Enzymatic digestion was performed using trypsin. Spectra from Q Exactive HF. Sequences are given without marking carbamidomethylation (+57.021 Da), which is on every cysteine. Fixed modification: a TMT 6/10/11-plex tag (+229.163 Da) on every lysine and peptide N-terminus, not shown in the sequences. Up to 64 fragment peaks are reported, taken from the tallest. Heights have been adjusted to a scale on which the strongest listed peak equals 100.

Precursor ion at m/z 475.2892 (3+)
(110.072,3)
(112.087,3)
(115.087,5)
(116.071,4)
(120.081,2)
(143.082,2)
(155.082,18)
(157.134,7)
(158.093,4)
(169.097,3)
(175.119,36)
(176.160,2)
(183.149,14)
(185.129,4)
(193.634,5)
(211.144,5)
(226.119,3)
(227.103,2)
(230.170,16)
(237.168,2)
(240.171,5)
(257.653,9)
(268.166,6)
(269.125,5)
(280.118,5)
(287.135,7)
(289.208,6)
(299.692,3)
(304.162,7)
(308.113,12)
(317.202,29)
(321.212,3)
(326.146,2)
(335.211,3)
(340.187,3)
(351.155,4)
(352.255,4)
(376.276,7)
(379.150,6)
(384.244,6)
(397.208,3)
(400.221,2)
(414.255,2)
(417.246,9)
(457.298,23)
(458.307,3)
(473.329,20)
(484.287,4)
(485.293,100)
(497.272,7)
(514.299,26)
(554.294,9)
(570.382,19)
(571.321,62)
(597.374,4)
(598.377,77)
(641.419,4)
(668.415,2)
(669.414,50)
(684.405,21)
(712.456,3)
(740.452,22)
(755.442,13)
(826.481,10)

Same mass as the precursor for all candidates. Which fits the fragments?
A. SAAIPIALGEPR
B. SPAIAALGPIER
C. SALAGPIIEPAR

The answer is B. Matching b and y ions: 5 for A, 15 for B and 2 for C.

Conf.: secure, 99%
Annotated peaks:
- immonium R-NH3, 112.087
- AA-CO internal, 115.087
- AA internal, 143.082
- GP internal, 155.082
- AI-CO internal, 157.134
- y1-NH3, 158.093
- PA internal, 169.097
- y1, 175.119
- PI-CO internal, 183.149
- AI internal, 185.129
- PI internal, 211.144
- cleaved tag, 230.170
- y4²⁺, 257.653
- LGP internal, 268.166
- y2-NH3, 287.135
- a1, 289.208
- y2, 304.162
- b1, 317.202
- PIE internal, 340.187
- GPIE internal, 397.208
- y3-NH3, 400.221
- b2, 414.255
- y3, 417.246
- a3, 457.298
- b3, 485.293
- y4-NH3, 497.272
- y4, 514.299
- y5-NH3, 554.294
- a4, 570.382
- y5, 571.321
- b4, 598.377
- a5, 641.419
- b5, 669.414
- y6, 684.405
- a6, 712.456
- b6, 740.452
- y7, 755.442
- y8, 826.481